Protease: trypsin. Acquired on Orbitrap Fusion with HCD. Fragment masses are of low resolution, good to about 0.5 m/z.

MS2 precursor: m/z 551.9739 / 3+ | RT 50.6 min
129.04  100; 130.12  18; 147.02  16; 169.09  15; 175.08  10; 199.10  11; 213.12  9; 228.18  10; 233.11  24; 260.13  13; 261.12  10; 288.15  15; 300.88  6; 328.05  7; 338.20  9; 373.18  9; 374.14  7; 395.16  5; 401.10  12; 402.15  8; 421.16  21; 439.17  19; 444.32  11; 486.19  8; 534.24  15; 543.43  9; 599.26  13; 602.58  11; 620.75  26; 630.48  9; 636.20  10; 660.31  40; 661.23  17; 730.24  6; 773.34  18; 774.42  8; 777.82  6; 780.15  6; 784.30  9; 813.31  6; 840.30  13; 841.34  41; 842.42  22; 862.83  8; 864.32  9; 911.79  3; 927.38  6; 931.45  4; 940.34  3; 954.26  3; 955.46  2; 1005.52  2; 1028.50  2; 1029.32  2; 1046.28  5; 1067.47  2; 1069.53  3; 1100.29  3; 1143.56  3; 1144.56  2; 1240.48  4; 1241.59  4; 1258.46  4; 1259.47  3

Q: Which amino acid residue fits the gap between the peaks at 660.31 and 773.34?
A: Gap 113.03: leucine or isoleucine (L/I), residue mass 113.08.

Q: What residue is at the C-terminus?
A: Lysine, symbol K.

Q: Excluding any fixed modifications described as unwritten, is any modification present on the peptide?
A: No.

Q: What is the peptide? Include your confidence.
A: VKPAPDDGTLSEALLK (99%)

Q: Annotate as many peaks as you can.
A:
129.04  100 y1-H2O; 130.12  18 unassigned; 147.02  16 y1; 169.09  15 unassigned; 175.08  10 unassigned; 199.10  11 b4 2+; 213.12  9 unassigned; 228.18  10 b2; 233.11  24 unassigned; 260.13  13 y2; 261.12  10 unassigned; 288.15  15 unassigned; 300.88  6 unassigned; 328.05  7 unassigned; 338.20  9 unassigned; 373.18  9 y3; 374.14  7 unassigned; 395.16  5 unassigned; 401.10  12 unassigned; 402.15  8 unassigned; 421.16  21 unassigned; 439.17  19 unassigned; 444.32  11 y4; 486.19  8 unassigned; 534.24  15 unassigned; 543.43  9 unassigned; 599.26  13 unassigned; 602.58  11 unassigned; 620.75  26 y12-H2O 2+; 630.48  9 unassigned; 636.20  10 unassigned; 660.31  40 y6; 661.23  17 y6 iso1; 730.24  6 unassigned; 773.34  18 y7; 774.42  8 y7 iso1; 777.82  6 y15 2+; 780.15  6 unassigned; 784.30  9 unassigned; 813.31  6 unassigned; 840.30  13 unassigned; 841.34  41 unassigned; 842.42  22 unassigned; 862.83  8 unassigned; 864.32  9 b9-NH3; 911.79  3 unassigned; 927.38  6 unassigned; 931.45  4 y9; 940.34  3 unassigned; 954.26  3 unassigned; 955.46  2 unassigned; 1005.52  2 unassigned; 1028.50  2 y10-H2O; 1029.32  2 unassigned; 1046.28  5 unassigned; 1067.47  2 unassigned; 1069.53  3 unassigned; 1100.29  3 unassigned; 1143.56  3 y11-H2O; 1144.56  2 unassigned; 1240.48  4 unassigned; 1241.59  4 y12-NH3; 1258.46  4 y12; 1259.47  3 y12 iso1

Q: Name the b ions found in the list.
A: b2 and b4.

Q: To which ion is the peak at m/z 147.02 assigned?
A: That's y1 at m/z 147.02, in other words the last residue (K), charge 1+.